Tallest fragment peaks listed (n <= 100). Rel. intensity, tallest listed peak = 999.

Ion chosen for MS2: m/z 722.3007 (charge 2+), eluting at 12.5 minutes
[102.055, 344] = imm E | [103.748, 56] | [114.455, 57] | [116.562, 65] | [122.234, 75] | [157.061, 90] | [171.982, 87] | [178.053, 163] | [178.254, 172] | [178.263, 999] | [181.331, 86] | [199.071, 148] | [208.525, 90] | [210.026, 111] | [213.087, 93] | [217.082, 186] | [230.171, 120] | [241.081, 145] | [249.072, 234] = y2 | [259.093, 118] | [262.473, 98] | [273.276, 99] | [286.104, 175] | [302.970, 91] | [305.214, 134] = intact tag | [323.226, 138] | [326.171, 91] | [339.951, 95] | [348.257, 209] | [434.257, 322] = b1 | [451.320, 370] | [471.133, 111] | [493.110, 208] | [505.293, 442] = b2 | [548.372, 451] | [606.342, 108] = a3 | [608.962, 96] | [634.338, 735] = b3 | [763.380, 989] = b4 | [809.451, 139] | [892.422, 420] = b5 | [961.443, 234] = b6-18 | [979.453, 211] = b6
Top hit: (+304.21)-EAEEESSEDD
Assignment confidence: 99%
Molecular formula: C50[13C]7H87N11[15N]2O30 | Calculated monoisotopic mass: 1442.5857 Da | Cleavages seen: 7 of 9 | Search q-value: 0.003 | Source protein: Translation initiation factor eIF2B subunit epsilon (Eif2b5, Q8CHW4) | Residues: 708-717 | Residues the ladder does not order: S7-E8

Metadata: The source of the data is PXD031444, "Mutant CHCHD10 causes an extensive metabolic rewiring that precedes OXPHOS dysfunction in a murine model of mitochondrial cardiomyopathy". Sampled organism(s): Mus musculus. Sample details: material: heart. The enzyme used for digestion was trypsin. Spectra were acquired by HCD fragmentation; the instrument was Orbitrap Fusion Lumos.